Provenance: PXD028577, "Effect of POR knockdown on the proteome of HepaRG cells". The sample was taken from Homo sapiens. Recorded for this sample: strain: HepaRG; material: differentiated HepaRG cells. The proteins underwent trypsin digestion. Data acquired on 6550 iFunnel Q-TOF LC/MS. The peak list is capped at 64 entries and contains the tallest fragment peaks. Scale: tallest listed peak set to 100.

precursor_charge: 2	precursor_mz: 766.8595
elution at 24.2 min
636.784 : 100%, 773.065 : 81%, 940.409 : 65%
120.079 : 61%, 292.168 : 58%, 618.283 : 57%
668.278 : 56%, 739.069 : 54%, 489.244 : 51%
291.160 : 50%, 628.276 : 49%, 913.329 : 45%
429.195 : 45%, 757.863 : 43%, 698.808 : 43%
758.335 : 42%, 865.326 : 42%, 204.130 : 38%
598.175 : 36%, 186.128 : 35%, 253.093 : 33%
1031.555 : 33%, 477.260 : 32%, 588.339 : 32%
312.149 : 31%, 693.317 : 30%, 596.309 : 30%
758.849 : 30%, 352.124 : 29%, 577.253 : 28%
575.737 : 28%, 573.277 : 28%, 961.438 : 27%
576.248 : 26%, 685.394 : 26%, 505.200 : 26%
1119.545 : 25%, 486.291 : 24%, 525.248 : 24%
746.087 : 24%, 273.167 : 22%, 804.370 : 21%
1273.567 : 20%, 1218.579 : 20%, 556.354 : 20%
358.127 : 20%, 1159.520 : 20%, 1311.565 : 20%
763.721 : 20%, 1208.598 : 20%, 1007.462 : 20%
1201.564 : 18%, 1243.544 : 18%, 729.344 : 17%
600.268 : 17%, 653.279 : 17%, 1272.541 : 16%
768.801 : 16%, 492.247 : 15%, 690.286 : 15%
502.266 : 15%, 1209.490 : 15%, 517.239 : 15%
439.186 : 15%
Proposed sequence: FINNEWHDSVSGK
Confidence: 99%
Close rivals: nothing close
Modified residues: none | Molecular formula: C68H97N19O22 | Monoisotopic mass: 1531.7056 Da | Share of listed intensity explained: 32% | Bonds covered: 8 of 12 | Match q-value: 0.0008 | Source protein: Aldehyde dehydrogenase 1A1 (ALDH1A1, P00352) | Protein positions: 24-36 | Residues the ladder does not order: H7-D8, S9-V10, G12-K13
Interpreted peaks:
636.784 : 100% = y11++, 773.065 : 81% = ?, 940.409 : 65% = ?
120.079 : 61% = immonium F, 292.168 : 58% = ?, 618.283 : 57% = b5+
668.278 : 56% = ?, 739.069 : 54% = ?, 489.244 : 51% = b4+
291.160 : 50% = y3+, 628.276 : 49% = y11-NH3++, 913.329 : 45% = ?
429.195 : 45% = ?, 757.863 : 43% = p-H2O++, 698.808 : 43% = ?
758.335 : 42% = p-NH3++, 865.326 : 42% = ?, 204.130 : 38% = y2+
598.175 : 36% = ?, 186.128 : 35% = ?, 253.093 : 33% = ?
1031.555 : 33% = ?, 477.260 : 32% = y5+, 588.339 : 32% = ?
312.149 : 31% = ?, 693.317 : 30% = y12++, 596.309 : 30% = ?
758.849 : 30% = ?, 352.124 : 29% = ?, 577.253 : 28% = ?
575.737 : 28% = ?, 573.277 : 28% = ?, 961.438 : 27% = ?
576.248 : 26% = ?, 685.394 : 26% = ?, 505.200 : 26% = ?
1119.545 : 25% = ?, 486.291 : 24% = ?, 525.248 : 24% = ?
746.087 : 24% = ?, 273.167 : 22% = ?, 804.370 : 21% = b6+
1273.567 : 20% = ?, 1218.579 : 20% = ?, 556.354 : 20% = ?
358.127 : 20% = ?, 1159.520 : 20% = ?, 1311.565 : 20% = b11-H2O+
763.721 : 20% = ?, 1208.598 : 20% = ?, 1007.462 : 20% = ?
1201.564 : 18% = ?, 1243.544 : 18% = ?, 729.344 : 17% = y7+
600.268 : 17% = b5-H2O+, 653.279 : 17% = ?, 1272.541 : 16% = y11+
768.801 : 16% = ?, 492.247 : 15% = ?, 690.286 : 15% = ?
502.266 : 15% = ?, 1209.490 : 15% = ?, 517.239 : 15% = ?
439.186 : 15% = internal-HDSV